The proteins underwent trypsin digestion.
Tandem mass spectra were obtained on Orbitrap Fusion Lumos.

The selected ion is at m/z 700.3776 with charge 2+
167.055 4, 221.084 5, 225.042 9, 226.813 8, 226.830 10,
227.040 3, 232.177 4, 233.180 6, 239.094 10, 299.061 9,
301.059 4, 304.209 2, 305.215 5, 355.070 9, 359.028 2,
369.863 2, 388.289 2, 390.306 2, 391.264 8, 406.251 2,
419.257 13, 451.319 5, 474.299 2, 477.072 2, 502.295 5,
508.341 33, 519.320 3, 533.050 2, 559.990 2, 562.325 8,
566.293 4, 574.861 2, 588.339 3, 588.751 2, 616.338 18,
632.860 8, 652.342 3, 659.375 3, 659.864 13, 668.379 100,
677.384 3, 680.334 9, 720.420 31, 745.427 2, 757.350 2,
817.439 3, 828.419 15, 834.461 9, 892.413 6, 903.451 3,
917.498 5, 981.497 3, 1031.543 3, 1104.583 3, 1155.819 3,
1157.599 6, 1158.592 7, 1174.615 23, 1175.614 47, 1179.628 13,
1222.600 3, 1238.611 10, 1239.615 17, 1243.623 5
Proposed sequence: [TMTpro]-NM[Oxidation]NPDGK[TMTpro]
Estimated probability: 99%
Lower-ranked matches: -
Modifications: a TMTpro tag on the N-terminus, oxidation on M2 and a TMTpro tag on K7
Formula: C46[13C]14H100N12[15N]4O19S
Explained intensity: 49%
Cleavages seen: 5 of 6
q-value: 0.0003
Measured neutral mass: 1398.741 Da
Residues whose order the peaks leave open: P4-D5
Fragment assignments: intact tag at 305.215 | a1 at 391.264 | b1 at 419.257 | y1 at 451.319 | b2-CH4SO at 502.295 | y2 at 508.341 | b2 at 566.293 | b3-CH4SO at 616.338 | a3 at 652.342 | p-CH4SO++ at 668.379 | b3 at 680.334 | y4 at 720.420 | y5-NH3 at 817.439 | b5-CH4SO at 828.419 | y5 at 834.461 | b5 at 892.413 | y6-CH4SO at 917.498 | y6 at 981.497